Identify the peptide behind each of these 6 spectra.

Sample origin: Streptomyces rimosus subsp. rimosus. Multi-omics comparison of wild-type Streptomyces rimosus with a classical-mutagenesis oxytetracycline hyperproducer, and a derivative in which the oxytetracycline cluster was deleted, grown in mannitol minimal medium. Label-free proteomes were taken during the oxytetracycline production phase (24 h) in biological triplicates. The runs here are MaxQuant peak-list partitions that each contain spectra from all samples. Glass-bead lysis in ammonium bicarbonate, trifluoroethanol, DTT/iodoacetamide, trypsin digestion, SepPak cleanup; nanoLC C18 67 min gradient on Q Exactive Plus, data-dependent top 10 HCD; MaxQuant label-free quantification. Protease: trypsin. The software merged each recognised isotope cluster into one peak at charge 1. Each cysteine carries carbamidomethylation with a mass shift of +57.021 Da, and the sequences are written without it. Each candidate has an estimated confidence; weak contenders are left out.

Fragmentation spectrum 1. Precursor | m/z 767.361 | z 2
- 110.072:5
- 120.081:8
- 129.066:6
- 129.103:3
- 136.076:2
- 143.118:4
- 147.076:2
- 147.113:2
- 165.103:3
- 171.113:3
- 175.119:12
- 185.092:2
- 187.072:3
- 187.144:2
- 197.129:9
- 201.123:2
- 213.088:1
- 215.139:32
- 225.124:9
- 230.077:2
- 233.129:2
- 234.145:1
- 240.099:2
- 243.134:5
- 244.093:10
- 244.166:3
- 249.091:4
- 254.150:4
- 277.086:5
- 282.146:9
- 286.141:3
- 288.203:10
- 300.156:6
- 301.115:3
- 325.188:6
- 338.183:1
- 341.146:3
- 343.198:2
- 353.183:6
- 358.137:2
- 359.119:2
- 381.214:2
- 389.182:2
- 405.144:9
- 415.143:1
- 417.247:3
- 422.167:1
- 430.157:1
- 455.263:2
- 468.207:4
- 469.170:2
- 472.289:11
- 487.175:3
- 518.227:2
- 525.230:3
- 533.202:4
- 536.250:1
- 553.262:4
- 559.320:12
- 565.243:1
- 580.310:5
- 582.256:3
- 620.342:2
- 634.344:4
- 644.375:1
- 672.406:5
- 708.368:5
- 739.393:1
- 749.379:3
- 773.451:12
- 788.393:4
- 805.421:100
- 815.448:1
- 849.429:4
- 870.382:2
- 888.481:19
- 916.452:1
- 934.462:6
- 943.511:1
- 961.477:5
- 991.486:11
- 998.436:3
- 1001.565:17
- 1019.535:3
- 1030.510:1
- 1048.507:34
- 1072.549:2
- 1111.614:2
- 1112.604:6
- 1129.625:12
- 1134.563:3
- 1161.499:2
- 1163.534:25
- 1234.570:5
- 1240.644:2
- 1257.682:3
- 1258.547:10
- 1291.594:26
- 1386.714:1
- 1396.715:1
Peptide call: EIGADGGEPGAYELR
How sure: 99%
Assignments: {"GA internal": 129.07, "imm Y": 136.08, "IG-CO internal": 143.12, "IG internal": 171.11, "y(1)": 175.12, "AD internal": 187.07, "a(2)": 215.14, "b(2)-H2O": 225.12, "DGG internal": 230.08, "b(2)": 243.13, "GAD internal": 244.09, "b(3)-H2O": 282.15, "y(2)": 288.20, "b(3)": 300.16, "GADG internal": 301.12, "GGEP internal": 341.15, "b(4)-H2O": 353.18, "DGGE internal": 359.12, "PGAY internal": 389.18, "y(3)": 417.25, "b(5)-H2O": 468.21, "PGAYE internal": 518.23, "b(6)-H2O": 525.23, "y(4)": 580.31, "b(7)-H2O": 582.26, "y(6)": 708.37, "y(7)-NH3": 788.39, "y(7)": 805.42, "y(8)-H2O": 916.45, "y(8)": 934.46, "y(9)": 991.49, "y(10)": 1048.51, "y(11)": 1163.53, "y(12)": 1234.57, "y(13)": 1291.59}

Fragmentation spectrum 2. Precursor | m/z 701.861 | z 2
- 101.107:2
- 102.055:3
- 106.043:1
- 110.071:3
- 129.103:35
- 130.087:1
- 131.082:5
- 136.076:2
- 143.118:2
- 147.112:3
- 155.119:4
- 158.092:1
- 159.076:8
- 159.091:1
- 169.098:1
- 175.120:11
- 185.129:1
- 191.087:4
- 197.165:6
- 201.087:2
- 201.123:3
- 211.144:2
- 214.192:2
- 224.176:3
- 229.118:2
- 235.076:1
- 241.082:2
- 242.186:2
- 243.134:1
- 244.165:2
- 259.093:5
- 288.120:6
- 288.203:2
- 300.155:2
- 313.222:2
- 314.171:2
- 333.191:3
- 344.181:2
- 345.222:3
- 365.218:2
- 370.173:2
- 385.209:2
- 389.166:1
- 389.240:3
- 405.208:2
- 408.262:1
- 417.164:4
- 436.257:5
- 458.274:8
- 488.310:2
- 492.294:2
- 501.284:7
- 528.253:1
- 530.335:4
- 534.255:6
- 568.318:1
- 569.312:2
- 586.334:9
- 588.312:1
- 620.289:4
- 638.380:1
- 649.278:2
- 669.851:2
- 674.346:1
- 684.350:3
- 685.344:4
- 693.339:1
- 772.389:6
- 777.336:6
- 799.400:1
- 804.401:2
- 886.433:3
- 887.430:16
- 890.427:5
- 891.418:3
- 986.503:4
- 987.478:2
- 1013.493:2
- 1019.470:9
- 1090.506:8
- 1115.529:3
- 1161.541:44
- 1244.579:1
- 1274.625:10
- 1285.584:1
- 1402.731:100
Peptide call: KIAAEIQDETER
How sure: 99%
Assignments: {"a(1)": 101.11, "imm E": 102.06, "y(1)-NH3": 158.09, "y(1)": 175.12, "a(2)": 214.19, "b(2)-H2O": 224.18, "b(2)": 242.19, "b(3)": 313.22, "AEI internal": 314.17, "IAAE internal": 385.21, "y(6) 2+": 389.17, "y(3)": 405.21, "y(4)": 534.26, "y(5)": 649.28, "precursor-NH3 2+": 693.34, "y(6)": 777.34, "y(7)": 890.43, "y(8)": 1019.47, "y(9)": 1090.51, "y(10)": 1161.54, "y(11)": 1274.63}

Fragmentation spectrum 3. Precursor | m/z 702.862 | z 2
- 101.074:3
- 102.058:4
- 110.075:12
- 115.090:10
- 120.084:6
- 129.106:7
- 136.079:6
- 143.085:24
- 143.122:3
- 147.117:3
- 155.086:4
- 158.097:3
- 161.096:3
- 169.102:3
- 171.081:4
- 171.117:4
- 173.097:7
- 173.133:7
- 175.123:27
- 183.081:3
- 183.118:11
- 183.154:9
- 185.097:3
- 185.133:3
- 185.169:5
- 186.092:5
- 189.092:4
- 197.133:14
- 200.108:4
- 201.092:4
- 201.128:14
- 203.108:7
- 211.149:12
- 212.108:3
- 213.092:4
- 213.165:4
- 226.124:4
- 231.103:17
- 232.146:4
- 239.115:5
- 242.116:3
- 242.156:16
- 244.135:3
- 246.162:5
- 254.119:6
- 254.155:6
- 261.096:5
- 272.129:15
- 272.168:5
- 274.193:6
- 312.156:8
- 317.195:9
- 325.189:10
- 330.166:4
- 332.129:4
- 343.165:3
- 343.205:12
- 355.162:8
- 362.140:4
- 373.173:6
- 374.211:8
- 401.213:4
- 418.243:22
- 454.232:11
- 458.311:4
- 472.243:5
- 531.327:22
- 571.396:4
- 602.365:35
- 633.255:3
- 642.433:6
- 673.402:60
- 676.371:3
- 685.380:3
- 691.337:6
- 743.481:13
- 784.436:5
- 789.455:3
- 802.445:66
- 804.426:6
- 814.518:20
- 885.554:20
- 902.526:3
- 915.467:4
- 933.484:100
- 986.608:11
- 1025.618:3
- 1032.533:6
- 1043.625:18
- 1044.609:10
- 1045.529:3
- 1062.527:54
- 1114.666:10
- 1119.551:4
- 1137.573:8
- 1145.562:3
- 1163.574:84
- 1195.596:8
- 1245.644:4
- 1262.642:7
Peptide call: AAVTEMEAALTAAR
How sure: 99%
Assignments: {"VTE-H2O internal": 312.16, "y(3)": 317.20, "b(4)-H2O": 325.19, "VTE internal": 330.17, "MEA internal": 332.13, "TEM internal": 362.14, "y(4)-NH3": 401.21, "y(4)": 418.24, "b(5)-H2O": 454.23, "b(5)": 472.24, "y(5)": 531.33, "y(6)": 602.37, "y(7)": 673.40, "y(8)-H2O": 784.44, "y(8)": 802.45, "y(9)-H2O": 915.47, "y(9)": 933.48, "y(10)": 1062.53, "y(11)-H2O": 1145.56, "y(11)": 1163.57, "y(12)": 1262.64}

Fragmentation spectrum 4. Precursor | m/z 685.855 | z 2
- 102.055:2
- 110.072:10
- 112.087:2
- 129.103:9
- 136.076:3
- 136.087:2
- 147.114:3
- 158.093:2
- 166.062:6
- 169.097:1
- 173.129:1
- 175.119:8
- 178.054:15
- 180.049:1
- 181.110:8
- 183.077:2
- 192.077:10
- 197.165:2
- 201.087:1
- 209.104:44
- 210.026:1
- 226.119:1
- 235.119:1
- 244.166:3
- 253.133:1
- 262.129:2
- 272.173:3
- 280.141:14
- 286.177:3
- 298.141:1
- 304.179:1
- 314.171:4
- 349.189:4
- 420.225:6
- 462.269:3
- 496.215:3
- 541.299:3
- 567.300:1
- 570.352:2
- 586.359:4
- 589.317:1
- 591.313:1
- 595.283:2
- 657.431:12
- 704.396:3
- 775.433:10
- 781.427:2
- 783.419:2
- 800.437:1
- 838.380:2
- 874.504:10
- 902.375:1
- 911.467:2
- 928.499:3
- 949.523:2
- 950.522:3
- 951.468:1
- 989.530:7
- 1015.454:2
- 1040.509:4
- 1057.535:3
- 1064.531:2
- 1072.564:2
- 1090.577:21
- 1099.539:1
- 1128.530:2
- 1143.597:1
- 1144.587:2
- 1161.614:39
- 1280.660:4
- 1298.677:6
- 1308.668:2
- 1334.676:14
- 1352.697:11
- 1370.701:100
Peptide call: (ac)-SAIEQTEAARPR
How sure: 90%
Assignments: {"a(1)": 102.06, "imm R-NH3": 112.09, "y(1)-NH3": 158.09, "y(1)": 175.12, "b(2)-H2O": 183.08, "b(2)": 201.09, "y(2)": 272.17, "a(3)": 286.18, "b(3)": 314.17, "y(5)": 570.35, "y(7)-NH3": 783.42, "y(7)": 800.44, "y(8)-NH3": 911.47, "y(8)": 928.50, "y(9)-NH3": 1040.51, "y(9)": 1057.54, "b(10)": 1099.54, "precursor": 1370.70}
Another precursor seems to contribute: AHATDVALEVTSR (2+), giving b(2) 209.10, b(3) 280.14, y(4) 462.27, b(5) 496.22, y(5) 591.31, b(6) 595.28, y(6) 704.40, y(7) 775.43, y(8) 874.50, y(9) 989.53, y(10) 1090.58, y(11) 1161.61, y(12) 1298.68

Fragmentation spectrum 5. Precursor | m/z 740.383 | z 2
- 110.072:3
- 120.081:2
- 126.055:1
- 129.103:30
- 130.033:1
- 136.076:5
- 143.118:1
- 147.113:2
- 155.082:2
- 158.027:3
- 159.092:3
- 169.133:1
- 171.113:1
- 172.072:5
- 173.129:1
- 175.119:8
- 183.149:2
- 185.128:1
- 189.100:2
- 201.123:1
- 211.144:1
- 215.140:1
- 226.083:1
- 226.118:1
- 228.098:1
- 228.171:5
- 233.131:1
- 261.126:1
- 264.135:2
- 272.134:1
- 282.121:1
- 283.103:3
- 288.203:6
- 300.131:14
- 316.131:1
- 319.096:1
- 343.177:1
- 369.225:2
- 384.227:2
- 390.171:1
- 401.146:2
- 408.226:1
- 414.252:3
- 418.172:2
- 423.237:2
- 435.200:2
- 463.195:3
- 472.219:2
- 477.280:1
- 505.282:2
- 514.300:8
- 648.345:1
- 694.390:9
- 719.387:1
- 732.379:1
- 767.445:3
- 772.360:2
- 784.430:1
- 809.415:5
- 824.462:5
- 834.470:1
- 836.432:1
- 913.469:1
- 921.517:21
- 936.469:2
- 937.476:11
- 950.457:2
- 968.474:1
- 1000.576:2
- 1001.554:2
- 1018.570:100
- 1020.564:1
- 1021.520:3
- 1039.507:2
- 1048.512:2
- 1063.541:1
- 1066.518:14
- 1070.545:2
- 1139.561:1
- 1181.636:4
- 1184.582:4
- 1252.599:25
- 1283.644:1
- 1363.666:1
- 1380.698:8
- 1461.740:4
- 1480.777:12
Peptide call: VKWEQDGTLTFR
How sure: 99%
Assignments: {"imm F": 120.08, "imm W": 159.09, "y(1)": 175.12, "b(2)-NH3": 211.14, "b(2)": 228.17, "b(3)": 414.25, "y(3)": 423.24, "y(6)": 694.39, "y(7)": 809.42, "y(8)": 937.48, "y(9)-H2O": 1048.51, "y(9)": 1066.52, "y(10)": 1252.60, "y(11)-NH3": 1363.67, "y(11)": 1380.70}

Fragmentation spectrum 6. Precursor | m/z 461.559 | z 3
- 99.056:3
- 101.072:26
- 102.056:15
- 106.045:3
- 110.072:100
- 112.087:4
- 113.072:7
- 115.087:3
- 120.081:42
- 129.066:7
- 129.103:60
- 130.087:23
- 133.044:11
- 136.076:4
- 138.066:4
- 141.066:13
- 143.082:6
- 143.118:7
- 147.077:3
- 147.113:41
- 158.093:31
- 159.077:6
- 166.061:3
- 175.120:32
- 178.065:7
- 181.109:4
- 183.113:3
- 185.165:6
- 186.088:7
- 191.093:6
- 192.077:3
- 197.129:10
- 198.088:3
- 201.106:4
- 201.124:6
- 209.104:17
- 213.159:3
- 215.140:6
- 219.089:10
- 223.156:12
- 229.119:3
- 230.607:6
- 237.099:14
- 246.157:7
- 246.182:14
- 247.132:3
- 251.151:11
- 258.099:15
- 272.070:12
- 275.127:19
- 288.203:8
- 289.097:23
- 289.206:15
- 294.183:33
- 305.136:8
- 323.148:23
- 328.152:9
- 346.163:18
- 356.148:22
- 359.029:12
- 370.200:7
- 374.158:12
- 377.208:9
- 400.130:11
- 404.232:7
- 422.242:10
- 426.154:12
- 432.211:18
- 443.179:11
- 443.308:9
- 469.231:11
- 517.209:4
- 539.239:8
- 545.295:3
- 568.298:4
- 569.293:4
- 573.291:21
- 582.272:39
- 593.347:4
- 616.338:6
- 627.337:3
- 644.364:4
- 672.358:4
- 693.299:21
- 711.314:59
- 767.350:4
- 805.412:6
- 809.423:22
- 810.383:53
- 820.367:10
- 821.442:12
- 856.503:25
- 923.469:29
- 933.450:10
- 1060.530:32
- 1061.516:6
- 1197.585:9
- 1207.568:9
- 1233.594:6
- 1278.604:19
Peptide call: NAHHIVECQFK
How sure: 99%
Assignments: {"imm Q": 101.07, "imm E": 102.06, "imm H": 110.07, "imm F": 120.08, "y(1)-H2O": 129.10, "y(1)-NH3": 130.09, "imm C(cam)": 133.04, "y(1)": 147.11, "a(2)": 158.09, "AH-CO internal": 181.11, "IV-CO internal": 185.17, "b(2)": 186.09, "VE-CO internal": 201.12, "AH internal": 209.10, "IV internal": 213.16, "HI-CO internal": 223.16, "VE internal": 229.12, "b(4) 2+": 230.61, "HH-CO internal": 247.13, "HI internal": 251.15, "HH internal": 275.13, "CQ internal": 289.10, "y(2)": 294.18, "b(3)-H2O": 305.14, "b(3)": 323.15, "AHH internal": 346.16, "y(3)-H2O": 404.23, "y(3)": 422.24, "b(4)-NH3": 443.18, "VECQ internal": 517.21, "a(5)": 545.30, "b(5)": 573.29, "y(4)": 582.27, "a(6)": 644.36, "b(6)": 672.36, "y(5)-H2O": 693.30, "y(5)": 711.31, "y(6)": 810.38, "y(7)": 923.47, "y(8)": 1060.53, "y(9)": 1197.59}